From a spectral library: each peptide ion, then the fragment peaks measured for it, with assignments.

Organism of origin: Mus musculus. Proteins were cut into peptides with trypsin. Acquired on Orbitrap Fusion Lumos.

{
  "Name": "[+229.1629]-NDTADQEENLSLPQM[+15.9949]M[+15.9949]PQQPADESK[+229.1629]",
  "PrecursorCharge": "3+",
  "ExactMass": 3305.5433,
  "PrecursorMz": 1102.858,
  "mzs": [178.33, 226.12, 230.17, 295.08, 309.16, 344.21, 354.18, 373.15, 376.28, 456.19, 459.24, 463.31, 520.19, 560.29, 592.35, 631.32, 680.31, 707.38, 745.30, 746.35, 778.41, 809.36, 810.42, 825.39, 842.41, 874.41, 875.47, 986.50, 1003.45, 1003.52, 1053.99, 1060.52, 1132.49, 1228.64, 1246.54, 1359.62, 1428.64, 1429.64, 1446.66, 1541.73],
  "intensities": [101, 296, 211, 61, 59, 44, 136, 282, 144, 158, 178, 210, 190, 111, 273, 154, 70, 118, 46, 477, 44, 50, 71, 43, 104, 247, 999, 89, 246, 85, 92, 59, 160, 248, 158, 138, 74, 95, 87, 54],
  "ion": ["", "int PQ", "tag ion", "int M[+15.9949]M[+15.9949]", "", "b_1+", "int PQQ", "int PQM[+15.9949]", "y_1+", "", "b_2+", "y_2+", "int PQM[+15.9949]M[+15.9949]", "b_3+", "y_3+", "b_4+", "", "y_4+", "int PQM[+15.9949]M[+15.9949]PQ", "b_5+", "y_5+", "", "", "", "", "b_6+", "y_6+", "y_7-NH3+", "b_7+", "y_7+", "", "", "b_8+", "y_9+", "b_9+", "b_10+", "b_11-H2O+", "b_11-H2O+ 13C", "b_11+", "b_12-H2O+"]
}
Match confidence: 99%

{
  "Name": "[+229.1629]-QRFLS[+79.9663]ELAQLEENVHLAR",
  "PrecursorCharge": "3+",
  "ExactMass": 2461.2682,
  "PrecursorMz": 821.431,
  "mzs": [110.07, 120.08, 136.08, 175.12, 230.17, 246.16, 257.67, 359.24, 373.75, 376.28, 422.26, 464.27, 472.78, 486.78, 496.30, 529.32, 543.32, 578.84, 593.31, 642.87, 643.36, 699.90, 709.41, 764.42, 783.10, 783.43, 788.77, 789.10, 795.10, 814.45, 828.94, 838.45, 885.97, 935.50, 961.52, 967.49, 972.54, 1080.58, 1209.62, 1280.66],
  "intensities": [134, 148, 72, 107, 276, 59, 60, 54, 59, 137, 147, 53, 103, 297, 116, 135, 116, 164, 53, 149, 231, 69, 109, 91, 133, 212, 141, 999, 118, 105, 62, 147, 86, 69, 61, 231, 54, 202, 86, 90],
  "ion": ["Imm-H", "Imm-F", "", "y_1+", "tag ion", "y_2+", "b_2++", "y_3+", "", "", "b_5-H3PO4++", "", "", "b_6-H3PO4++", "y_4+", "", "b_7-H3PO4++", "b_8-H3PO4++", "", "b_9-H3PO4++", "", "", "y_6+", "", "", "", "prec-H3PO4+++", "", "", "", "", "y_7+", "", "", "", "y_8+", "b_6-H3PO4+", "y_9+", "", ""]
}
Match confidence: 99%